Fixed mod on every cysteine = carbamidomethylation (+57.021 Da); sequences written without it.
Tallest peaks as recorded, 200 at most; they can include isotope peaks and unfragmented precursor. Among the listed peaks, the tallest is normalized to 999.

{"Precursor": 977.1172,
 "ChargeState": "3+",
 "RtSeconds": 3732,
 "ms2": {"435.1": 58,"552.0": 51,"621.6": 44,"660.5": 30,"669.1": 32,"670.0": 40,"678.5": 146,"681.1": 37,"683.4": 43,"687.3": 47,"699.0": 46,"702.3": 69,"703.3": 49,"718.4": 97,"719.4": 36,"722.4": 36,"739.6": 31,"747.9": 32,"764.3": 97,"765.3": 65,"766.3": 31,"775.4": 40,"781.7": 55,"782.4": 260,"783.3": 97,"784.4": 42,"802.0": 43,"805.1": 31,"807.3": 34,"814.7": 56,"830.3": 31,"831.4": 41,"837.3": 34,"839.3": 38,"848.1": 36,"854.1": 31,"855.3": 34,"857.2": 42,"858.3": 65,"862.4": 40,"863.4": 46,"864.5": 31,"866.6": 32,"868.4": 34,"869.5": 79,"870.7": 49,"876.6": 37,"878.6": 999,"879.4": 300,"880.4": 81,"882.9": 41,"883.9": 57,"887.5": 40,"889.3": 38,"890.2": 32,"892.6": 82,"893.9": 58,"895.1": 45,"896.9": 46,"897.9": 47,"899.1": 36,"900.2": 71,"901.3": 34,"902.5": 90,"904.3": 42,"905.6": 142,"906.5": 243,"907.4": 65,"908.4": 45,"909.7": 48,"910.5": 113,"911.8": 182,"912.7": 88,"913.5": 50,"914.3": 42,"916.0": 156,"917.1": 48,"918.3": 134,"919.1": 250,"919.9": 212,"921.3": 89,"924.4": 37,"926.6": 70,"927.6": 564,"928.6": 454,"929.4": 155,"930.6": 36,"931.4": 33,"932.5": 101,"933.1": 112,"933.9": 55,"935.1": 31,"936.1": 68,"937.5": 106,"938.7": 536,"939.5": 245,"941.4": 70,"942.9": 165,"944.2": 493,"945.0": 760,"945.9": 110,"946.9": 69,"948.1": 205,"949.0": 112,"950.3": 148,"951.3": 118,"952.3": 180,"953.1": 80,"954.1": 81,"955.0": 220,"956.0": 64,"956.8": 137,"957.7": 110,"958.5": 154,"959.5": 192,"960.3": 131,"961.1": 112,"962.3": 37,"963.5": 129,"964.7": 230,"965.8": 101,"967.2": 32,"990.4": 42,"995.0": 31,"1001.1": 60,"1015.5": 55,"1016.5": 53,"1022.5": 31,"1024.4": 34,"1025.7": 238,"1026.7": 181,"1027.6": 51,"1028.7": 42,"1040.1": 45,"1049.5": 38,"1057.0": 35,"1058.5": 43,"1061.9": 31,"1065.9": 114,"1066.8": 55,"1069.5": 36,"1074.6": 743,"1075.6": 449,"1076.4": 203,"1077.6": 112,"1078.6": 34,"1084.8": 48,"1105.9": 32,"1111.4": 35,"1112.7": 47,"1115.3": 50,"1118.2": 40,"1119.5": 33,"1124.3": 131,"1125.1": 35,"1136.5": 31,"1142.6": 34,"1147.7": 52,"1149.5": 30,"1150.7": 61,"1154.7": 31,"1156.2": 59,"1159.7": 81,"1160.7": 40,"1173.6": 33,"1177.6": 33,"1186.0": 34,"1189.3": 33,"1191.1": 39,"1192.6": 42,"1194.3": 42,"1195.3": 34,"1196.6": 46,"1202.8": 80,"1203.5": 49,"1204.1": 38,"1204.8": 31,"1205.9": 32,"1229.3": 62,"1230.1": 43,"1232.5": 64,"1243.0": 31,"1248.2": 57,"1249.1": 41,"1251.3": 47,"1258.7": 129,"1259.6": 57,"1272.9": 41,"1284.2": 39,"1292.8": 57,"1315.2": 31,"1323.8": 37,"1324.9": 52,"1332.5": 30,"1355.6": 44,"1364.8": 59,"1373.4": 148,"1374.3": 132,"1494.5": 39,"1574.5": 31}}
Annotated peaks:
| m/z | ion |
|---|---|
| 435.1 | y4 |
| 807.3 | y8 |
| 1049.5 | y10 +LE |
| 1177.6 | y11 +K |
| 878.6 | y17++ |
| 1074.6 | y20++ +PNT[Phospho] |
| 1124.3 | y21++ +V |
| 1159.7 | y22++ +A |
| 1373.4 | y26++ |
| 916.0 | y26+++ |
| 782.4 | b8 |
| 764.3 | b8-H2O |
| 1025.7 | y20-H3PO4++ or y19++ |
| 944.2 | prec-H3PO4+++ |
| 783.3 | b8 13C |
Candidate: SPPDQSAVPNT[Phospho]PPSTPVKLEEAGDGCAK
Reliability: high
Alternative assignments: SPPDQSAVPNTPPST[Phospho]PVKLEEAGDGCAK [very low]
Same sequence; the site is what is uncertain.
Molecular formula: C120H194N33O48PS | Calculated mass: 2928.3212 Da | Precursor mass error: +2.9 ppm | Intensity explained: 19% | Cleavages seen: 9 of 27 | Observed mass: 2928.330 Da | Order not fixed by the main ion series: S1-P2, P3-S6, P9-T11, P12-V17, L19-E20, E21-D24, G25-K28

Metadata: Source species: Mus musculus. Recorded for this sample: material: hippocampus; time: 9 months of age; extract: TiO2-enriched phosphopeptides. Enzymatic digestion was performed using trypsin. The instrument was LTQ Orbitrap Elite, and the fragmentation method was CID. Fragment m/z values are accurate only to about 0.5.